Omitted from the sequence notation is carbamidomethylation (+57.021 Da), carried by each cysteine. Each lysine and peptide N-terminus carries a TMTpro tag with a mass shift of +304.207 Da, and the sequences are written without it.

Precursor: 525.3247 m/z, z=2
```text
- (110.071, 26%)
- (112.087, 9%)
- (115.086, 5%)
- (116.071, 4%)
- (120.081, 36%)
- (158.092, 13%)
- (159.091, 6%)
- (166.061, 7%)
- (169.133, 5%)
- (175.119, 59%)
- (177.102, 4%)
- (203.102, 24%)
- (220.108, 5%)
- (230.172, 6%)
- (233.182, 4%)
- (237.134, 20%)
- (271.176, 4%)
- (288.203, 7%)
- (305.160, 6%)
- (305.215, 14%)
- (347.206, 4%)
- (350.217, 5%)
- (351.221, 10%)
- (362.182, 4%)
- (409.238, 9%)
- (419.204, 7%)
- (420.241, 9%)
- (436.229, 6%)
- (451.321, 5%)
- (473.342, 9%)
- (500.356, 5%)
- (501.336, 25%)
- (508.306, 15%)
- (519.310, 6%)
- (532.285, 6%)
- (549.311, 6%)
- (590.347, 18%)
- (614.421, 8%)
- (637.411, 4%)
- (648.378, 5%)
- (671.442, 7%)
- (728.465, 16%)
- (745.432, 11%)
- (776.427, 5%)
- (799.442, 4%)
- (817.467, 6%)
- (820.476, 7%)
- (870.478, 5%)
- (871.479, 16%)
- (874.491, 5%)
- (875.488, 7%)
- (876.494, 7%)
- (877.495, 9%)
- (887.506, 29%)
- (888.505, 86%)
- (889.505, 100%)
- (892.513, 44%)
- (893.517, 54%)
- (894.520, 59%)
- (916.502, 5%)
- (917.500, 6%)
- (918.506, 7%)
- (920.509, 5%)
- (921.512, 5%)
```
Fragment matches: 112.087 -> immonium R-NH3 | 120.081 -> immonium F | 158.092 -> y1-NH3 | 175.119 -> y1 | 305.160 -> y2-NH3 | 305.215 -> cleaved tag | 362.182 -> y3-NH3 | 419.204 -> y4-NH3 | 436.229 -> y4 | 473.342 -> a2 | 501.336 -> b2 | 532.285 -> y5-NH3 | 549.311 -> y5 | 614.421 -> b3 | 648.378 -> y6 | 671.442 -> b4 | 728.465 -> b5
Top candidate: PVLGGFR, 90%
PTMs: only the fixed ones
Theoretical neutral mass: 1048.6354 Da
Error: -0.5 ppm
Intensity explained: 25%
Bonds covered: 6 of 6

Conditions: organism=Homo sapiens. The sample: material: cells. Proteolytic enzyme: trypsin. The technique used to fragment the peptides was HCD.